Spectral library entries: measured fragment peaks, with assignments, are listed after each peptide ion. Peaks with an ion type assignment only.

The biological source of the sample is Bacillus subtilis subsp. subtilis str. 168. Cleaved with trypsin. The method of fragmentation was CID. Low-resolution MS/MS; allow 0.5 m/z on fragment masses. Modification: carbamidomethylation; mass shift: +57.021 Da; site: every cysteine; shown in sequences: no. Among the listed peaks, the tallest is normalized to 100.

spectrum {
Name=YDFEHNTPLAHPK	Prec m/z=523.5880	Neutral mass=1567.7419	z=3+
Ion m/z | rel_int | assignment
:--- | :--- | :---
244.18 | 9 | y2
251.07 | 8 | a2
279.01 | 24 | b2
331.79 | 32 | y6 2+
445.35 | 14 | b7-H2O 2+
452.15 | 17 | y4
454.36 | 31 | b7 2+
493.84 | 10 | b8-H2O 2+
507.91 | 13 | y9 2+
565.37 | 9 | y5
572.45 | 8 | y10 2+
646.04 | 100 | y11 2+
662.45 | 50 | y6
703.65 | 38 | y12 2+
907.39 | 11 | b7
}
Confidence: almost certain

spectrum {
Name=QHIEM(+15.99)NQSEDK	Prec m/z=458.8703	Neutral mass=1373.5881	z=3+
Ion m/z | rel_int | assignment
:--- | :--- | :---
147.01 | 3 | y1
384.89 | 22 | b6 2+
391.22 | 3 | y3
449.38 | 100 | b7 2+
478.24 | 20 | y4
479.24 | 5 | y4 M+1
606.27 | 5 | y5
655.37 | 3 | b5
720.31 | 3 | y6
}
Confidence: almost certain